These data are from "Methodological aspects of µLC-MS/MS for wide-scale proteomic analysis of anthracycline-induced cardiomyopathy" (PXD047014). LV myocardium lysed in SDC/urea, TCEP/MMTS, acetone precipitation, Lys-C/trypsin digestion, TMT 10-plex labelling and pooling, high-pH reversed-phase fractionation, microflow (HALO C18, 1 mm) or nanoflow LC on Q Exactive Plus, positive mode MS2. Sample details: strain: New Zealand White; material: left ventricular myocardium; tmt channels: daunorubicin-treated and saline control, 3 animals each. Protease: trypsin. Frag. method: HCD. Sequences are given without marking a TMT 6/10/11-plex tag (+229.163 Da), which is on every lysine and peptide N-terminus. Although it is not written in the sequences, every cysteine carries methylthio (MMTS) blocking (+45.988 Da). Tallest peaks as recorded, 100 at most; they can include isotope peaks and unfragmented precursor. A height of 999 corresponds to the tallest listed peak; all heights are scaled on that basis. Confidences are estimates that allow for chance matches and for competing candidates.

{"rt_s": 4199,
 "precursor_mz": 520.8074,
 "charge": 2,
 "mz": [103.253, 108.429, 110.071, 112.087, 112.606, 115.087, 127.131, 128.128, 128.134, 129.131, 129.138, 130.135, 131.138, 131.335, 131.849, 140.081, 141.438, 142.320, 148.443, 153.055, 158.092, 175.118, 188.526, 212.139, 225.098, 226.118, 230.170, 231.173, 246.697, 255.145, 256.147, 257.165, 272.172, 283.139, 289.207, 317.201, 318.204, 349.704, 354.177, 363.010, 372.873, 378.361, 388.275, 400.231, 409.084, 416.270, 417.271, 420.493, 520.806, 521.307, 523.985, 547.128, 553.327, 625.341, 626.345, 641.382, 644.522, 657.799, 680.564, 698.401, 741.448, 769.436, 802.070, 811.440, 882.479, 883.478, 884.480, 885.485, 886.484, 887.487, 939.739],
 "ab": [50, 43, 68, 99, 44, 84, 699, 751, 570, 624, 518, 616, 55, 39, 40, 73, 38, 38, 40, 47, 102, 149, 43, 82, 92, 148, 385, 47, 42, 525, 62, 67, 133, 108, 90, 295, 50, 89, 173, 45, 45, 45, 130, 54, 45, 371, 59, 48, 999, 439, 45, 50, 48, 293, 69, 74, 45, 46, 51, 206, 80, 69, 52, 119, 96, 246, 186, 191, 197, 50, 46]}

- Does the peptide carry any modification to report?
  Negative.

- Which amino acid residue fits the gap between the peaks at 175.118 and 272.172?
  That is a gap of 97.054, so it matches proline (P) (residue mass 97.053).

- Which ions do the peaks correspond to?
  imm R-NH3 112.087 | reporter 127.131 | reporter 128.128 | reporter 128.134 | reporter 129.131 | reporter 129.138 | reporter 130.135 | reporter 131.138 | y1-NH3+ 158.092 | y1+ 175.118 | internal PQ 226.118 | whole tag 230.170 | whole tag M+1 231.173 | y2-NH3+ 255.145 | y2-NH3+ M+1 256.147 | y2+ 272.172 | internal PQG 283.139 | a1+ 289.207 | b1+ 317.201 | b1+ M+1 318.204 | internal PQGA 354.177 | a2+ 388.275 | y4+ 400.231 | b2+ 416.270 | b2+ M+1 417.271 | p++ 520.806 | p++ M+1 521.307 | y6+ 625.341 | y6+ M+1 626.345 | b4+ 641.382 | b5+ 698.401 | a6+ 741.448 | b6+ 769.436

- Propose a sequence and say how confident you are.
  * SVPQGAPR (prob. 99%)

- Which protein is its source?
  Plakophilin-2 (PKP2, A0A5F9CBV1), residues 142 to 149.